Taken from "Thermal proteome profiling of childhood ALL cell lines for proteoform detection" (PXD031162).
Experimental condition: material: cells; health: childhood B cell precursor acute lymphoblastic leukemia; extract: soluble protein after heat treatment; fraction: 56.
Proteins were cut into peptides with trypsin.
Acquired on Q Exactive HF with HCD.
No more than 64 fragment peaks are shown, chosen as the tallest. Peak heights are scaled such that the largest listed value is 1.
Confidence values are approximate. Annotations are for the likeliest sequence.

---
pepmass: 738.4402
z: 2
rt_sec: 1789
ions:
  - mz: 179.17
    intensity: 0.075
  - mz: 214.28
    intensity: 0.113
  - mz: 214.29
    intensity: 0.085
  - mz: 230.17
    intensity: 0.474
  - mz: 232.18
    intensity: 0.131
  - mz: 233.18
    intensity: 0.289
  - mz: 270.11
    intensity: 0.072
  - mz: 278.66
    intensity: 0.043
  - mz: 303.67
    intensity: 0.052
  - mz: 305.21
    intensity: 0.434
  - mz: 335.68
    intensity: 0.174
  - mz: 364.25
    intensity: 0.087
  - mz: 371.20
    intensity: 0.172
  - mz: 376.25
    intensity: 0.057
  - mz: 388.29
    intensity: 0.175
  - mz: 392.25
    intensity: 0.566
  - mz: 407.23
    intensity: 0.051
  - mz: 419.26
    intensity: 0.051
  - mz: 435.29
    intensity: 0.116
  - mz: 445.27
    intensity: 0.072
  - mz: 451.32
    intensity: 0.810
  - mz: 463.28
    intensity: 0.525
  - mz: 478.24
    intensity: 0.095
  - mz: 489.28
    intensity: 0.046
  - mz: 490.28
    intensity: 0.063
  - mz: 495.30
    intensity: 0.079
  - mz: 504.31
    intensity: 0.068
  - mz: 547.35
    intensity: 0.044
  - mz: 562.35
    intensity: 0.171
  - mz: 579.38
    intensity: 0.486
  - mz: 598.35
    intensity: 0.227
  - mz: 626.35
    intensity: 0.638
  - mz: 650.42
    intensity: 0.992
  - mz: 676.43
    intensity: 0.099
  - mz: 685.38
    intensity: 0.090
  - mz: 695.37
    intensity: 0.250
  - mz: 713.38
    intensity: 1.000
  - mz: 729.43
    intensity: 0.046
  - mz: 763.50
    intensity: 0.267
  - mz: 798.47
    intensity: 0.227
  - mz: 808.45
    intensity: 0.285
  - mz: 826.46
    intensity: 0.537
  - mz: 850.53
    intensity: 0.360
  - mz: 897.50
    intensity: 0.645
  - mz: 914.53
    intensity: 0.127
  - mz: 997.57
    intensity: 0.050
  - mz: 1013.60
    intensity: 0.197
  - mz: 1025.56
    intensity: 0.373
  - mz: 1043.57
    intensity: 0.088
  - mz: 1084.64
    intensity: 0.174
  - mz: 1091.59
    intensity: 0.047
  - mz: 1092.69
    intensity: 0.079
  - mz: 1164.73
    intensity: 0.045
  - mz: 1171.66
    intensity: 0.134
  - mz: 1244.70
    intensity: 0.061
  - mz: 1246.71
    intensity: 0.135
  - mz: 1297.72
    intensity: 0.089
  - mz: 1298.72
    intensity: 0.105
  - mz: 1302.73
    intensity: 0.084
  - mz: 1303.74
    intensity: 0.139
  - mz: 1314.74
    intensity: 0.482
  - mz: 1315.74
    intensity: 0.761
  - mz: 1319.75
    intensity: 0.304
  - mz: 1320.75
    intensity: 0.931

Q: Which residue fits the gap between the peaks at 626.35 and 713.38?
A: It works out to 87.03, which fits serine (S) (residue mass 87.03).

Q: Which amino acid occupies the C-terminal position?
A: K (lysine).

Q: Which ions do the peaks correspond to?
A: y1 (451.32), y2 (579.38), y3 (650.42), y4 (763.50), y5 (850.53), y6 (1013.60), y7 (1084.64), b1 (392.25), b2 (463.28), b3 (626.35), b4 (713.38), b5 (826.46), b6 (897.50), b7 (1025.56), y2-NH3 (562.35), b2-H2O (445.27), b4-H2O (695.37), b5-H2O (808.45), a1 (364.25), a2 (435.29), a3 (598.35), a4 (685.38), a5 (798.47), a7 (997.57), parent-H2O 2+ (729.43), intact tag (305.21)

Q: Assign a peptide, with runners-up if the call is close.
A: (tmtpro)-SAYSIAQK(tmtpro)
Confidence: 99%
Runners-up: none